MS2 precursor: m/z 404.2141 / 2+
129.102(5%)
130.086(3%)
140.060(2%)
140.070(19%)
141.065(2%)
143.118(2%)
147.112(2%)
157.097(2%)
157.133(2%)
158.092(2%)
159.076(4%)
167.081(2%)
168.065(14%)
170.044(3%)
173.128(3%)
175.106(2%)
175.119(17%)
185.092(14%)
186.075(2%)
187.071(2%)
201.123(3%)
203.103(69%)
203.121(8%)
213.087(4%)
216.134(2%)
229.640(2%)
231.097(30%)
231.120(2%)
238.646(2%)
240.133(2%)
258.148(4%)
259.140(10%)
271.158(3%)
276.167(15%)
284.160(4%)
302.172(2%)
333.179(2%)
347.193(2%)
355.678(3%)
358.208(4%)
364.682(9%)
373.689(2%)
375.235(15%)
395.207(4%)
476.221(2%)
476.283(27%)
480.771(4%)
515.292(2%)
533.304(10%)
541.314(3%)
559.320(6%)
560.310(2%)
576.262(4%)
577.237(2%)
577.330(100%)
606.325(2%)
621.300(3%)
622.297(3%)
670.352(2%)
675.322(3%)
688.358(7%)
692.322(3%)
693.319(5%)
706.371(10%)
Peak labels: 158.092 [y1-NH3] | 173.128 [internal TV-CO] | 175.119 [y1] | 201.123 [internal TV] | 203.103 [a2] | 213.087 [b2-H2O] | 229.640 [y4-H2O^2] | 231.097 [b2] | 238.646 [y4^2] | 259.140 [y2-NH3] | 276.167 [y2] | 284.160 [internal TTV-H2O] | 302.172 [internal TTV] | 358.208 [y3-NH3] | 375.235 [y3] | 395.207 [precursor-H2O^2] | 476.283 [y4] | 559.320 [y5-H2O] | 577.330 [y5] | 688.358 [y6-H2O] | 706.371 [y6]
Peptide call: TETTVTR (confident, 99%)
Mods: none | Molecular formula: C32H58N10O14 | Mass error: +0.3 ppm | Explained intensity: 66% | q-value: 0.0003 | Protein match: HCLS1-associated protein X-1 (HAX1, O00165) | Position in protein: 236-242 | Measured neutral mass: 806.414 Da

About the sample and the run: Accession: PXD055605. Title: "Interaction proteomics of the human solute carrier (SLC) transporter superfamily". The specimen is from Homo sapiens. Experimental condition: strain: HEK 293 Jump In T-REx; material: cells; genotype: overexpression of strep-HA-tagged SLC15A3; treatment: doxycycline induction; dose: 1 µg/mL doxycycline; time: 24 h induction; medium: high-glucose DMEM with 10% FBS; extract: StrepTactin affinity purification. Enzyme: trypsin. MS instrument: Q Exactive | fragmentation: HCD.